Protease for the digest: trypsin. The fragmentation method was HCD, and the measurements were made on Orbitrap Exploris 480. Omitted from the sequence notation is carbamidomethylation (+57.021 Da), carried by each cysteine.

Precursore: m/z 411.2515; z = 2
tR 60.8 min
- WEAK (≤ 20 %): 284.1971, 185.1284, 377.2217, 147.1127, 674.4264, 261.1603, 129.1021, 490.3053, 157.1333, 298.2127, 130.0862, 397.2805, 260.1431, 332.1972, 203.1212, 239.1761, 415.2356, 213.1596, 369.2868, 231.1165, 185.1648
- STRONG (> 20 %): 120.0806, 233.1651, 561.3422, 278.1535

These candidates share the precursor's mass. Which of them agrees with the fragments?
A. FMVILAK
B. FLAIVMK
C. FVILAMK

Best fit: B

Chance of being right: 99%
Labelled peaks: 147.1127 is y1 +K, 278.1535 is y2 +M, 377.2217 is y3 +V, 490.3053 is y4 +I, 561.3422 is y5 +A, 674.4264 is y6 +L, 261.1603 is b2 +FL, 332.1972 is b3 +A, 129.1021 is y1-H2O, 130.0862 is y1-NH3, 260.1431 is y2-H2O, 233.1651 is a2, 157.1333 is int LA-CO, 185.1284 is int LA, 185.1648 is int IV-CO, 203.1212 is int VM-CO, 213.1596 is int IV, 231.1165 is int VM, 284.1971 is int AIV, 298.2127 is int LAI, 397.2805 is int LAIV, 415.2356 is int AIVM, 120.0806 is imm(F)